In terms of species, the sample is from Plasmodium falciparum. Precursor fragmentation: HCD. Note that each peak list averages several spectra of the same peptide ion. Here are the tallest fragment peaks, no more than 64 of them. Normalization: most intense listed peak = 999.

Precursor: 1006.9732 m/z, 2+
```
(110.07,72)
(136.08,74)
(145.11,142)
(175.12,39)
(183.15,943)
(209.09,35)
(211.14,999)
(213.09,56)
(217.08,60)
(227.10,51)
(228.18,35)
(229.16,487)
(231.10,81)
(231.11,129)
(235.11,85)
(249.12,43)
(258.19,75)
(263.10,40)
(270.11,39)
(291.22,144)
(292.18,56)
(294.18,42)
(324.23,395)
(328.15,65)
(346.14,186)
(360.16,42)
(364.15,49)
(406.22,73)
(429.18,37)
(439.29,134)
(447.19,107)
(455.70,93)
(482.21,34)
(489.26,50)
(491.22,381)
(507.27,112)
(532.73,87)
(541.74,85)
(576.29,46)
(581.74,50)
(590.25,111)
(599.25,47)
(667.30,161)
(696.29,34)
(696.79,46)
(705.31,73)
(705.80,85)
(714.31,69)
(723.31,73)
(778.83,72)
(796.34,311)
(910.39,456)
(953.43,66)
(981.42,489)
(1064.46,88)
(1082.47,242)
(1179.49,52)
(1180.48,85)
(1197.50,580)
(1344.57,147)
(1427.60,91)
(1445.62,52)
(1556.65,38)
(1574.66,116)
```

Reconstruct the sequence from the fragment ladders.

The neutral mass of the precursor (m/z 1006.9732, 2+) is 2011.932 Da.

b ions: N-terminus first, starting mass one proton (1.007):
b1 292.18: +291.17 = F with the terminal +144.10
b ion 406.22: +114.04 = a mass that would fit N, or G + G
b ion 507.27: +101.05 = T
b ion 667.30: +160.03 = a gap that may be C + G (this step gives no order)
b ion 796.34: +129.04 = E
b ion 910.39: +114.05 = N
b ion 981.42: +71.03 = A
b ion 1082.47: +101.05 = T
b ion 1197.50: +115.03 = D
b ion 1344.57: +147.07 = F
b ion 1445.62: +101.05 = T
b ion 1574.66: +129.04 = E
Between the last b ion and the whole peptide (MH+ - H2O): 420.27 = an unassigned stretch

The steps fix (+144.10)-F(114.04 Da)T(160.03 Da)ENATDFTE(420.27 Da), where a mass stands for residues that they leave open.

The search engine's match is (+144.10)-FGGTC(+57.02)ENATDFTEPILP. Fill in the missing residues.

114.04 = GG (calculated 114.043)
160.03 = C(+57.02) (calculated 160.031)
420.27 = PILP (calculated 420.274)
Whole peptide: calculated 2011.932 Da, measured 2011.932.

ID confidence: almost certain, 99%
Fragment annotation: 229.16: y2; 439.29: y4; 292.18: b1; 406.22: b3; 507.27: b4; 667.30: b5; 796.34: b6; 910.39: b7; 981.42: b8; 1082.47: b9; 1197.50: b10; 1344.57: b11; 1445.62: b12; 1574.66: b13; 211.14: y2-H2O; 324.23: y3-H2O; 489.26: b4-H2O; 1064.46: b9-H2O; 1179.49: b10-H2O; 1180.48: b10-NH3; 1427.60: b12-H2O; 1556.65: b13-H2O; 953.43: a8; 209.09: internal EP-H2O; 213.09: internal TE-H2O; 217.08: internal TD; 227.10: internal EP; 231.10: internal TE; 231.11: internal FT-H2O; 235.11: internal DF-CO; 249.12: internal FT; 263.10: internal DF; 328.15: internal TEP; 346.14: internal TDF-H2O; 364.15: internal TDF; 145.11: whole tag